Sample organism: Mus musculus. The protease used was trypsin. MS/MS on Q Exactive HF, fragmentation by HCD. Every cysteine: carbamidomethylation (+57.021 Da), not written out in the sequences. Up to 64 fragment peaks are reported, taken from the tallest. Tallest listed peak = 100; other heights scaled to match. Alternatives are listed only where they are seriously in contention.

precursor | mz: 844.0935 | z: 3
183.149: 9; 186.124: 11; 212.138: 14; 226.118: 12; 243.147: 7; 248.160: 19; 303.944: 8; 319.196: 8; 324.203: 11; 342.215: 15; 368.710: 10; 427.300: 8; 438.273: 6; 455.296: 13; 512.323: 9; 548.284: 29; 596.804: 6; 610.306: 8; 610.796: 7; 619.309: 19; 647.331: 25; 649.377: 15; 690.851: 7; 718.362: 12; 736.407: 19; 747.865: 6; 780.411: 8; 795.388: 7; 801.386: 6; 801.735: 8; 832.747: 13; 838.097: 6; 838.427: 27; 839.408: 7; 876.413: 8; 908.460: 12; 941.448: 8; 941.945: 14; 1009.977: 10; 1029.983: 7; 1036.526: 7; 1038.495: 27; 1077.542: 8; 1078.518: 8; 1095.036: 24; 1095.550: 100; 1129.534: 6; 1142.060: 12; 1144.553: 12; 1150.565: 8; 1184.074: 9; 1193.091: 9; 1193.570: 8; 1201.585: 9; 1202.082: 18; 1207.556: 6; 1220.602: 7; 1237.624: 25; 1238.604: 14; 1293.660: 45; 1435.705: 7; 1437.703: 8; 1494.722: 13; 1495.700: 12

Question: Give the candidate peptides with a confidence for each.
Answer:
* KNVLGHMQQGGSPTPFDRNFATK | 99%

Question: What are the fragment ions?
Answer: 226.118 -> b2-NH3; 243.147 -> b2; 248.160 -> y2; 319.196 -> y3; 324.203 -> b3-H2O; 342.215 -> b3; 368.710 -> y6++; 427.300 -> a4; 438.273 -> b4-NH3; 455.296 -> b4; 512.323 -> b5; 548.284 -> y9++; 610.306 -> b12-H2O++; 610.796 -> b12-NH3++; 619.309 -> b12++; 647.331 -> y11++; 649.377 -> b6; 690.851 -> y12++; 718.362 -> b14++; 736.407 -> y6; 747.865 -> y14++; 780.411 -> b7; 838.097 -> p-H2O+++; 838.427 -> p-NH3+++; 908.460 -> b8; 941.448 -> y17++; 941.945 -> y17++ 13C; 1009.977 -> y18++; 1029.983 -> y19-NH3++; 1036.526 -> b9; 1038.495 -> y19++; 1077.542 -> y9-H2O; 1078.518 -> y9-NH3; 1095.036 -> y20++; 1095.550 -> y9; 1142.060 -> b21++; 1144.553 -> y21++; 1150.565 -> b11; 1184.074 -> b22-NH3++; 1193.091 -> y22-NH3++; 1201.585 -> y22++; 1202.082 -> y22++ 13C; 1220.602 -> b12-NH3; 1237.624 -> b12; 1293.660 -> y11; 1435.705 -> b14; 1437.703 -> y13; 1494.722 -> y14

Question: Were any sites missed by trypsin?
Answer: 2, C-terminal to K1 and R18.

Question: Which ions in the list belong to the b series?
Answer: b2, b3, b4, b5, b6, b7, b8, b9, b11, b12, b14 and b21.

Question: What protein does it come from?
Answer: ATP-dependent 6-phosphofructokinase, muscle type (Pfkm, P47857), residues 656 to 678.

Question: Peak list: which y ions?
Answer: y2, y3, y6, y9, y11, y12, y13, y14, y17, y18, y19, y20, y21 and y22.